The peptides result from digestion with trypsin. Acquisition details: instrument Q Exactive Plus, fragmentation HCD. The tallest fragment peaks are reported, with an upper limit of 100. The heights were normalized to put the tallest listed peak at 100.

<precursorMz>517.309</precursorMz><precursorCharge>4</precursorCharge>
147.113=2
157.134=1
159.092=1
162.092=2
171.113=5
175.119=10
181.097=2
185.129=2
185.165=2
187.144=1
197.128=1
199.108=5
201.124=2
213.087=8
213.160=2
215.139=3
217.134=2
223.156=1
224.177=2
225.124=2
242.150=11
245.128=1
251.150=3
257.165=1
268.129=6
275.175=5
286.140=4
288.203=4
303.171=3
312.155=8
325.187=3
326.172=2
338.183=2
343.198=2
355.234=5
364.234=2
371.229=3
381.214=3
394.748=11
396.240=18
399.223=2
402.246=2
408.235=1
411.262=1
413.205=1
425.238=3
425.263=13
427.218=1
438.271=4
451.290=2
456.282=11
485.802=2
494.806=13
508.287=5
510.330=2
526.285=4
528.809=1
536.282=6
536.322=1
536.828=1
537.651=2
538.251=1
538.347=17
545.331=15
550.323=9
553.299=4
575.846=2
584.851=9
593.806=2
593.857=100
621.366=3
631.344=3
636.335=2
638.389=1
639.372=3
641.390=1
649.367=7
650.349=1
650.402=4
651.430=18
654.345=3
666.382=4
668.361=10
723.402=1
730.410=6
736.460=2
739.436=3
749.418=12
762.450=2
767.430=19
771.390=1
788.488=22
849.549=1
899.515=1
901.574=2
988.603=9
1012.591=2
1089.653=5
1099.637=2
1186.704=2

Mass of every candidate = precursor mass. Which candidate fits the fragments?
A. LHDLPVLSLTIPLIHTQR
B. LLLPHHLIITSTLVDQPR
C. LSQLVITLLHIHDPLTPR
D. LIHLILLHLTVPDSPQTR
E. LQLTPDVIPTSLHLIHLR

E
b and y ions with a match: 3 for A, 1 for B, 2 for C, 2 for D and 23 for E.

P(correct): 0.99
Annotated peaks:
175.119	y1
288.203	y2
425.263	y3
538.347	y4
651.430	y5
788.488	y6
394.748	y6(2+)
901.574	y7
451.290	y7(2+)
988.603	y8
494.806	y8(2+)
1089.653	y9
545.331	y9(2+)
1186.704	y10
593.857	y10(2+)
396.240	y10(3+)
650.402	y11(2+)
537.651	y14(3+)
242.150	b2
355.234	b3
456.282	b4
668.361	b6
767.430	b7
408.235	y3-17
485.802	y8-18(2+)
536.322	y9-18(2+)
584.851	y10-18(2+)
641.390	y11-18(2+)
225.124	b2-17
438.271	b4-18
650.349	b6-18
749.418	b7-18
739.436	a7
171.113	int TP-28
181.097	int TP-18
185.165	int VI-28
187.144	int LT-28
197.128	int LT-18
199.108	int TP
201.124	int SL
213.087	int PD
213.160	int VI
215.139	int LT
223.156	int LH-28
251.150	int LH
268.129	int PTS-18
286.140	int PTS
312.155	int PDV
325.187	int QLT-18
338.183	int SLH
343.198	int QLT
364.234	int LHL
399.223	int IPTS
411.262	int VIPT
413.205	int TPDV
425.238	int PDVI
427.218	int LTPD
536.282	int PTSLH
649.367	int PTSLHL
536.828	y9-18(2+) M+1